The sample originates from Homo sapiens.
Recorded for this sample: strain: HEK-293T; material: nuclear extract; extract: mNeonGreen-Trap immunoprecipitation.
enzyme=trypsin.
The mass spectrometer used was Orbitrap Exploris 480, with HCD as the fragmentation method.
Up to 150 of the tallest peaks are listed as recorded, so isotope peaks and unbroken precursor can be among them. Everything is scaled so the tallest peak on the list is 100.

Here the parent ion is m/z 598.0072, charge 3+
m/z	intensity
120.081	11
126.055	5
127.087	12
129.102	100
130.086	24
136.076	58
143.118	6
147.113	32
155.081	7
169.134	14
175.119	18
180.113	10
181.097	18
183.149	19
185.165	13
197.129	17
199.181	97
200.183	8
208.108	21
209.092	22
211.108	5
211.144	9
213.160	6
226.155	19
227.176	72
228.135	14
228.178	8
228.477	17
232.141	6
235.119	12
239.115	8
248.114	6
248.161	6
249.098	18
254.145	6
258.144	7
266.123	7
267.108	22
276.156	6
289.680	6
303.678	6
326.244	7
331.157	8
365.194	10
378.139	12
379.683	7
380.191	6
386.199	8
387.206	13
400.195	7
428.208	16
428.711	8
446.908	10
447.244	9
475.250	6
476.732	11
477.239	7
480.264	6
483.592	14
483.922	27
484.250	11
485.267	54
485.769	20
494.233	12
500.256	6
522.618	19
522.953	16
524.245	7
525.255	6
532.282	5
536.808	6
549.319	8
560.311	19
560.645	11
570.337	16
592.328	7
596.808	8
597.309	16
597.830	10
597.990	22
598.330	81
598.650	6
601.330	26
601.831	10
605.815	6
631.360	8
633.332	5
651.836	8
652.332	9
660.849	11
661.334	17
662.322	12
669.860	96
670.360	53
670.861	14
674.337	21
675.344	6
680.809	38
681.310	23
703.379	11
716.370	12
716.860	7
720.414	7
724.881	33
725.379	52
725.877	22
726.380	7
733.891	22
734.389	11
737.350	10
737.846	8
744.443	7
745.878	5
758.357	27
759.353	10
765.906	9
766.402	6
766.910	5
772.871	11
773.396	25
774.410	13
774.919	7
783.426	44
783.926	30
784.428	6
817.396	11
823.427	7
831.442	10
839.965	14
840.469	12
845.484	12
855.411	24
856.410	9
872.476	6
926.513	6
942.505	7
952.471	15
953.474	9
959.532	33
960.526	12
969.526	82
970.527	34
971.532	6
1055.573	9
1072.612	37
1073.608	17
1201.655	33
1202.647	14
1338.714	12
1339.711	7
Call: LLVQHEINTLRAQEK
P(correct): 99%
Formula: C78H134N24O24 | Calculated monoisotopic mass: 1791.0003 Da | Backbone bonds with an ion: 13 of 14 | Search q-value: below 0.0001 | Order not fixed by the main ion series: A12-Q13
Matched peaks:
129.102: y1-H2O
199.181: a2
669.860: y11++
227.176: b2
670.360: y11++ iso1
725.379: y12-NH3++
783.426: y13++
1072.612: y9
724.881: y12-H2O++
1201.655: y10
959.532: y8
147.113: y1
783.926: y13++ iso1
601.330: y10++
130.086: y1-NH3
267.108: internal HE
733.891: y12++
725.877: y12-NH3++ iso1
522.618: y13+++
560.311: y14+++
249.098: internal HE-H2O
1073.608: y9 iso1
522.953: y13+++ iso1
839.965: y14++
228.135: internal VQ
670.861: y11++ iso2
185.165: internal LV-CO
774.410: y13-H2O++
1338.714: y11
845.484: y7
840.469: y14++ iso1
494.233: internal VQHE
734.389: y12++ iso1
703.379: b6-NH3
660.849: y11-H2O++
560.645: y14+++ iso1
601.831: y10++ iso1
365.194: internal VQH
831.442: y14-NH3++
1055.573: y9-NH3
228.178: b2 iso1
631.360: y5
386.199: y3-H2O
200.183: a2 iso1
239.115: internal HE-CO
258.144: y2-H2O
942.505: y8-NH3
720.414: b6
744.443: y6
592.328: parent-NH3+++
326.244: b3
1339.711: y11 iso1
774.919: y13-H2O++ iso1
726.380: y12-NH3++ iso2
266.123: internal QH
380.191: internal HEI
480.264: y8++
536.808: y9++
475.250: y4
784.428: y13++ iso2
276.156: y2
213.160: internal LV